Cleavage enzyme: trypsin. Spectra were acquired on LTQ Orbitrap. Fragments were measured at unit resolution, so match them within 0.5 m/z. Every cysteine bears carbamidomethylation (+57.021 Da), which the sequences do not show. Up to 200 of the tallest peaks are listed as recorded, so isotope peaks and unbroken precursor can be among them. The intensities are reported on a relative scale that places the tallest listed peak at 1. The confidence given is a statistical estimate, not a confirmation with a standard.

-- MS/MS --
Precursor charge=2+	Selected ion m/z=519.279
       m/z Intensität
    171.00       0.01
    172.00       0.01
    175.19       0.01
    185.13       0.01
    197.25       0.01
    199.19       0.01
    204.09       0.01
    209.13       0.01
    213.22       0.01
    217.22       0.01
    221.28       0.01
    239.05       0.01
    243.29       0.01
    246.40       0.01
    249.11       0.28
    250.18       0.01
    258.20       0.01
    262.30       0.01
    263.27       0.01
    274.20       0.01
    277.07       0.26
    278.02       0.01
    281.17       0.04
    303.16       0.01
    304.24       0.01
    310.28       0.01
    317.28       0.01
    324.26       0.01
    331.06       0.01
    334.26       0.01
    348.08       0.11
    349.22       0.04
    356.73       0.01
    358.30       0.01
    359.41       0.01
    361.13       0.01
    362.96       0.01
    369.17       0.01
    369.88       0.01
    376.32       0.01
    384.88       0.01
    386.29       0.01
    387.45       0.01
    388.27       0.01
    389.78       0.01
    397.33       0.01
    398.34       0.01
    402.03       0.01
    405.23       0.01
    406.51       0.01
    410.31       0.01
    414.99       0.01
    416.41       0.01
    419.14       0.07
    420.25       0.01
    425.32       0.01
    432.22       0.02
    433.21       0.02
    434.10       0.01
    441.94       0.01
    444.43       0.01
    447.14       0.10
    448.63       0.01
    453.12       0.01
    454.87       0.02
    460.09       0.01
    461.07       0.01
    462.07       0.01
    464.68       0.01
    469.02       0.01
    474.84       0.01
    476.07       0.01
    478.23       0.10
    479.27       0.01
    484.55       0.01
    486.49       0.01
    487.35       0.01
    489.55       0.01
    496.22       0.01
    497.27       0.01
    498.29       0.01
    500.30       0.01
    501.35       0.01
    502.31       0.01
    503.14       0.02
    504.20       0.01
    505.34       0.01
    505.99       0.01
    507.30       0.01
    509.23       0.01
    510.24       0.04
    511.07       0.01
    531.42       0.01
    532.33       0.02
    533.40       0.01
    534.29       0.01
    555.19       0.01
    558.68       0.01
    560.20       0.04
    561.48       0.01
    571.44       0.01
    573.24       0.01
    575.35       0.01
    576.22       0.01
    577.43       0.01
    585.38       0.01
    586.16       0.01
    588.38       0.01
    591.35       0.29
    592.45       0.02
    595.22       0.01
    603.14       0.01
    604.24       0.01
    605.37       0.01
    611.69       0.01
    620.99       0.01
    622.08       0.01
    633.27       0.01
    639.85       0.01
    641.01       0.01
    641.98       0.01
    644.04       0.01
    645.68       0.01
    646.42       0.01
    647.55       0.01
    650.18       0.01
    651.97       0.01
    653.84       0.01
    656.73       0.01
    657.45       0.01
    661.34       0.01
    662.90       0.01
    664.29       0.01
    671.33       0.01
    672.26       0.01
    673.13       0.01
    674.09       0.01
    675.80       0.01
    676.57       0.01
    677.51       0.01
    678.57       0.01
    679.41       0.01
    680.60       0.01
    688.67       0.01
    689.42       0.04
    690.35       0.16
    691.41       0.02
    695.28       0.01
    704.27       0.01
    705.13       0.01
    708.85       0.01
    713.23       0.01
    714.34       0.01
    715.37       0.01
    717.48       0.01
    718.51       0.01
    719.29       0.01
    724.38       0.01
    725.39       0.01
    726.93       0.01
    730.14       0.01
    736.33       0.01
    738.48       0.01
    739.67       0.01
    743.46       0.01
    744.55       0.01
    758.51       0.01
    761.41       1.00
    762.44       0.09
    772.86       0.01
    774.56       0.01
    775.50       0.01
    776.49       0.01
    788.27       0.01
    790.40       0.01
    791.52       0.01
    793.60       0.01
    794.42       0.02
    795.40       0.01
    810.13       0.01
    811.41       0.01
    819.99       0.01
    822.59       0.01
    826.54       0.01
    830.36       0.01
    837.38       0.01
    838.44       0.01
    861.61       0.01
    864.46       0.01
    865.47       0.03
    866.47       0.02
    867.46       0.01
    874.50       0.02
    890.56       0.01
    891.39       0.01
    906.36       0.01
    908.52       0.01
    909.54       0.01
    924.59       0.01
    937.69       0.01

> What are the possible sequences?
YLAVIESDK (0.99)

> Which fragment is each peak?
761.41 y7 | 591.35 y5 | 249.11 a2 | 277.07 b2 | 690.35 y6 | 348.08 b3 | 447.14 b4 | 478.23 y4 | 762.44 y7 13C | 560.20 b5 | 349.22 y3 | 510.24 precursor-H2O++ | 689.42 b6 | 532.33 a5 | 874.50 y8 | 592.45 y5 13C | 691.41 y6 13C | 479.27 y4 13C

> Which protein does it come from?
Splicing factor 3b, subunit 3, 130kDa (OSJNBa0026E05.6, Q6YXY3), residues 807 to 815 (other genes whose proteins hold it: 2).

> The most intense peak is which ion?
The peak at m/z 761.41 comes from y7, that is, the last 7 residues (AVIESDK), charge 1+.